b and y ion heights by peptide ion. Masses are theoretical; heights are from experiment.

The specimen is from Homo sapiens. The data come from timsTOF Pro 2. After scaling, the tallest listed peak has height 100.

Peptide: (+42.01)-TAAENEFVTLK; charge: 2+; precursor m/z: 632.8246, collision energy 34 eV
361.245		20 (y3)
415.182		66 (b4)
460.313		100 (y4)
607.381		47 (y5)
736.424		23 (y6)
805.336		57 (b7)
850.467		48 (y7)
979.509		11 (y8)
1050.547		40 (y9)

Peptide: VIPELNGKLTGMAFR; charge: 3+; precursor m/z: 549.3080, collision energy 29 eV
341.671		26 (y6²⁺)
393.224		42 (y3)
490.771		32 (y9²⁺)
547.792		48 (y10²⁺)
581.286		47 (y5)
604.334		48 (y11²⁺)
668.856		31 (y12²⁺)
682.334		67 (y6)
717.382		100 (y13²⁺)
773.924		41 (y14²⁺)
795.418		17 (y7)
923.513		34 (y8)
980.535		27 (y9)
1094.578		30 (y10)
1336.704		10 (y12)

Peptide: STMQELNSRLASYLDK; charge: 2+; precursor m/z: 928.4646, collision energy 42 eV
262.140		69 (y2)
320.127		39 (b3)
375.224		48 (y3)
538.287		71 (y4)
577.229		100 (b5)
625.319		57 (y5)
690.313		67 (b6)
696.356		38 (y6)
804.356		37 (b7)
809.440		39 (y7)
965.541		19 (y8)
1047.489		40 (b9)
1052.573		26 (y9)
1160.573		22 (b10)
1166.616		37 (y10)
1231.610		20 (b11)
1279.700		36 (y11)
1318.642		27 (b12)
1408.743		16 (y12)
1481.705		41 (b13)
1536.802		31 (y13)
1594.789		44 (b14)

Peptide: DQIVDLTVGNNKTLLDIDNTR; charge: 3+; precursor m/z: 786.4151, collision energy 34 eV
244.093		59 (b2)
357.177		84 (b3)
456.245		70 (b4)
505.237		57 (y4)
530.785		47 (y9²⁺)
571.272		48 (b5)
594.833		20 (y10²⁺)
618.321		22 (y5)
651.854		36 (y11²⁺)
684.356		56 (b6)
699.865		76 (b13²⁺)
733.348		31 (y6)
737.386		58 (y13²⁺)
785.404		59 (b7)
786.921		42 (y14²⁺)
837.444		32 (y15²⁺)
846.432		52 (y7)
884.472		17 (b8)
893.987		30 (y16²⁺)
941.494		51 (b9)
951.500		59 (y17²⁺)
959.516		39 (y8)
1001.034		100 (y18²⁺)
1057.576		40 (y19²⁺)
1060.563		31 (y9)
1121.605		17 (y20²⁺)
1398.722		17 (b13)

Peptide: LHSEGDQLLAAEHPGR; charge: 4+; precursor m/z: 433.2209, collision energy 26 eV
251.150		39 (b2)
329.193		86 (y3)
338.182		40 (b3)
369.188		87 (y7²⁺)
466.252		60 (y4)
467.225		100 (b4)
524.246		89 (b5)
595.295		35 (y5)
632.326		31 (y12²⁺)
639.273		70 (b6)
666.332		17 (y6)
737.369		42 (y7)
767.332		20 (b7)
850.453		42 (y8)

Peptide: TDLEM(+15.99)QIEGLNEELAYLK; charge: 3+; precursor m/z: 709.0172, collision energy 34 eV
423.260		100 (y3)
459.209		64 (b4)
494.297		84 (y4)
606.244		36 (b5)
607.381		53 (y5)
734.303		17 (b6)
736.424		83 (y6)
847.387		27 (b7)
979.509		17 (y8)
1033.451		19 (b9)
1149.615		92 (y10)

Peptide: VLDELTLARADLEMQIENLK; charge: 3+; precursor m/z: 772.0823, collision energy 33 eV
213.160		51 (b2)
328.187		38 (b3)
374.240		19 (y3)
457.229		38 (b4)
503.282		46 (y4)
541.814		55 (b10²⁺)
559.300		45 (y9²⁺)
570.313		38 (b5)
616.366		35 (y5)
655.869		44 (b12²⁺)
720.391		41 (b13²⁺)
730.382		47 (y12²⁺)
744.425		34 (y6)
765.901		38 (y13²⁺)
784.445		47 (b7)
822.443		65 (y14²⁺)
849.940		18 (b15²⁺)
855.482		45 (b8)
872.967		30 (y15²⁺)
875.466		39 (y7)
906.482		21 (b16²⁺)
929.509		44 (y16²⁺)
994.030		60 (y17²⁺)
1004.508		44 (y8)
1051.544		100 (y18²⁺)
1082.620		17 (b10)
1108.086		43 (y19²⁺)
1117.592		22 (y9)
1197.647		32 (b11)
1232.619		31 (y10)
1303.656		31 (y11)